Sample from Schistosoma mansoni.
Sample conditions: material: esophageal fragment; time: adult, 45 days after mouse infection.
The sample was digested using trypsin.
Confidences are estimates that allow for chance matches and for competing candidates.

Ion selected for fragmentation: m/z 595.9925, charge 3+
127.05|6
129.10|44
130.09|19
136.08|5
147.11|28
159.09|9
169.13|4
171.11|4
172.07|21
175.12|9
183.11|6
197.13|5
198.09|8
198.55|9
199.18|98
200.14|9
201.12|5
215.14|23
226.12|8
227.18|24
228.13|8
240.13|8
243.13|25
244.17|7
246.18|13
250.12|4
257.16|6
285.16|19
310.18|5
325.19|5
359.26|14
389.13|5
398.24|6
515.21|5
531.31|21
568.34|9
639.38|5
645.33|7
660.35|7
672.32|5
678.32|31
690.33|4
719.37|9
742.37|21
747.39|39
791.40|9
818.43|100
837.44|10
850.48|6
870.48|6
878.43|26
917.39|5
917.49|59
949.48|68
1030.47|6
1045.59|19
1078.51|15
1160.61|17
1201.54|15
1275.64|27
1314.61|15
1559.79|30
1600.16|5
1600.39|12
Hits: {"ILGNIDDKVASEGDLVK": 0.99}
PTMs: none
Monoisotopic mass: 1784.9520 Da
Mass error: +2.1 ppm
Share of listed intensity explained: 58%
Bonds covered: 13 of 16
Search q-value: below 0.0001
Precursor neutral mass: 1784.956 Da
Peak assignments: y8 (818.43), a2 (199.18), y9 (917.49), y1-18 (129.10), y7 (747.39), y15 (1559.79), y1 (147.11), y12 (1275.64), b2 (227.18), y5 (531.31), int. GN (172.07), int. LGN (285.16), y1-17 (130.09), y10 (1045.59), y11 (1160.61), y3 (359.26), y2 (246.18), int. NI-28 (200.14), int. NI (228.13), y6 (660.35), b4 (398.24), int. SEGD (389.13), int. LG (171.11)